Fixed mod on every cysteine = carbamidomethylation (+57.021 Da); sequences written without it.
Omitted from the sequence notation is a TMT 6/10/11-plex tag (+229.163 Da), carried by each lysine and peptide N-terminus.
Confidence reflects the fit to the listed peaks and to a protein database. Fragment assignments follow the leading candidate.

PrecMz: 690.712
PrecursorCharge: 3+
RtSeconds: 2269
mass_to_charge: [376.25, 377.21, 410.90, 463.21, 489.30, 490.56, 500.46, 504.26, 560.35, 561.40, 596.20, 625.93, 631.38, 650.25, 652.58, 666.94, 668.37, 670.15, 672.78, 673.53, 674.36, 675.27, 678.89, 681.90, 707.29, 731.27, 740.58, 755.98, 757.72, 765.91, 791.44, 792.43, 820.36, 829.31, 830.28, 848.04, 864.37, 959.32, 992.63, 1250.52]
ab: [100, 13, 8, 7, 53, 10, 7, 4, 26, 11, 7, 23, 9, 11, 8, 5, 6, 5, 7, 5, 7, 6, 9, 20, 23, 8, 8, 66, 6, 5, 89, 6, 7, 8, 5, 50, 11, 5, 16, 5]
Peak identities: y1 +K 376.25, y2 +L 489.30, y3 +A 560.35, y4 +M[Oxidation] 707.29, y5 +L 820.36, y5^2+ 410.90, b3 +QYE 650.25, b5 +TL 864.37, b8 +QEE 1250.52, b8^2+ 625.93, b10^2+ +LM[Oxidation] 755.98, b11^2+ +A 791.44, b12^2+ +L 848.04, b2-NH3 504.26, y1 M+1 377.21
Best match: QYETLQEELM[Oxidation]ALK, 99%
Modifications: oxidation on M10
Molecular formula: C86[13C]8H154N18[15N]2O29S
Share of listed intensity explained: 72%
Cleavages seen: 7 of 12
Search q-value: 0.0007
From protein: Keratin, type I cytoskeletal 9 (KRT9, P35527)
Protein positions: 277-289
Species: Homo sapiens
Residues whose order the peaks leave open: Q1-E3, T4-L5, Q6-E8

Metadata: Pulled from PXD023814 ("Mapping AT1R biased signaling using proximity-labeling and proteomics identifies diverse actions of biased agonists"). This one is from Homo sapiens. Sample conditions: material: cells (streptavidin-enriched proximity-labeled proteins); genotype: doxycycline-inducible AT1R-APEX overexpression; extract: biotin-streptavidin enrichment; method: TMT multiplexed labeling, Orbitrap. Enzyme: trypsin. Fragmentation was done with CID. Low-resolution MS/MS; allow 0.5 m/z on fragment masses.